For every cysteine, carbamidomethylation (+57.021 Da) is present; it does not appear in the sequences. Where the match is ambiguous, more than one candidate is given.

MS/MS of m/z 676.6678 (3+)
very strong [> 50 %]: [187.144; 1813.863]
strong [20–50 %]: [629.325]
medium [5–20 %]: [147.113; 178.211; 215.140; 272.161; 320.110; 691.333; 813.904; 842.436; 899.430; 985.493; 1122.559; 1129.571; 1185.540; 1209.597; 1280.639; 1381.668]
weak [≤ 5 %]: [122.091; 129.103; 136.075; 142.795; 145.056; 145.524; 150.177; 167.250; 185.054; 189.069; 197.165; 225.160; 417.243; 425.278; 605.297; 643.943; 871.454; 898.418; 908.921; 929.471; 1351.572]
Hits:
#1 TIGMMITASHNLEPDNGVK: confident, 99%
Calculated monoisotopic mass: 2026.9816 Da
Precursor mass error: -0.0 ppm
Cleavages seen: 11 of 18
Stretches of unproven order: T1-I2, M4-I6, L12-E13, P14-D15, N16-V18
Fragment ions:
147.113: y1
417.243: y4
629.325: y6
871.454: y8
985.493: y9
1122.559: y10
1209.597: y11
605.297: y11++
1280.639: y12
1381.668: y13
691.333: y13++
1813.863: y17
215.140: b2
272.161: b3
129.103: y1-H2O
898.418: y17-H2O++
187.144: a2
189.069: int GM
320.110: int GMM

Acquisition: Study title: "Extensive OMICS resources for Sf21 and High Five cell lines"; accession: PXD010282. Species listed for the study: Spodoptera frugiperda and Trichoplusia ni. Sample conditions: strain: High Five; material: cells; extract: tryptic peptides, high pH reversed-phase prefractionated; method: MaxQuant Andromeda peak list, HCD FTMS. Enzyme: trypsin. The peak lists were processed by MaxQuant, which moves fragments of known charge to their 1+ m/z.